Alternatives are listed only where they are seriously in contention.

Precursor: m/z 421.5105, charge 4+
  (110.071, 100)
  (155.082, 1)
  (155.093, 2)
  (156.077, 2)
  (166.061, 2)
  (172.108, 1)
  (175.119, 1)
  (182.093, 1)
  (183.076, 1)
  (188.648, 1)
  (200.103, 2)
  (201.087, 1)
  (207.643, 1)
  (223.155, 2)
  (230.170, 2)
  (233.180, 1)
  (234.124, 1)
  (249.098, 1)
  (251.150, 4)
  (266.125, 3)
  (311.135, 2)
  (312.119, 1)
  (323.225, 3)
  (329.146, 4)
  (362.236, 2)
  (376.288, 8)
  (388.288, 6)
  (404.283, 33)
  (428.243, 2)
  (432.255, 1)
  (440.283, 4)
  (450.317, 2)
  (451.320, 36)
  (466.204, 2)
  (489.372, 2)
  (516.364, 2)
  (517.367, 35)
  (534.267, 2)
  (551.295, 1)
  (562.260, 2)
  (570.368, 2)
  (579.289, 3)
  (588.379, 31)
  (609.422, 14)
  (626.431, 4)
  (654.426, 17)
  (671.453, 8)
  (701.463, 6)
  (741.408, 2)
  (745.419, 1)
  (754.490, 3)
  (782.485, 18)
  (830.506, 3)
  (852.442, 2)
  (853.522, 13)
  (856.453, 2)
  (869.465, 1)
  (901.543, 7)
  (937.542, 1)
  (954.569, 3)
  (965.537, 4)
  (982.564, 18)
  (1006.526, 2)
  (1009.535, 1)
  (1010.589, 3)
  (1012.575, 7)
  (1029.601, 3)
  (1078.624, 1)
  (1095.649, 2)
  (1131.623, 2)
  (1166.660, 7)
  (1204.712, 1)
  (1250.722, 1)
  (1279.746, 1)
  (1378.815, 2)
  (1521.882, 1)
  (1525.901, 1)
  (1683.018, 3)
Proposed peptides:
- (+304.21)-VLHQAELHK(+304.21) (confidence 0.99)
Formula: C64[13C]14H129N17[15N]4O19 | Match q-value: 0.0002 | Observed mass: 1682.013 Da | Residues whose order the peaks leave open: none
Peak annotations:
451.320: y1
588.379: y2
701.463: y3
830.506: y4
901.543: y5
1029.601: y6
1166.660: y7
1279.746: y8
404.283: b1
517.367: b2
654.426: b3
782.485: b4
853.522: b5
982.564: b6
1095.649: b7
570.368: y2-H2O
1012.575: y6-NH3
965.537: b6-NH3
1078.624: b7-NH3
376.288: a1
489.372: a2
626.431: a3
754.490: a4
954.569: a6
1683.018: precursor
172.108: int(QA-CO)
183.076: int(AE-H2O)
200.103: int(QA)
201.087: int(AE)
223.155: int(LH-CO)
251.150: int(LH)
266.125: int(HQ)
311.135: int(QAE-H2O)
329.146: int(QAE)
466.204: int(HQAE)
110.071: H immonium

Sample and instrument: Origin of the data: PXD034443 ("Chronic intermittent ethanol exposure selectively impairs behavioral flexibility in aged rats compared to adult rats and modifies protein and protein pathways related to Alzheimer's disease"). The analysed material came from Rattus norvegicus. Experimental condition: material: hippocampus; time: aged (70 weeks old at start); tmt mix: ethanol gavage and water gavage rats; fraction: 8. Digest: trypsin. The instrument in this experiment was Q Exactive HF.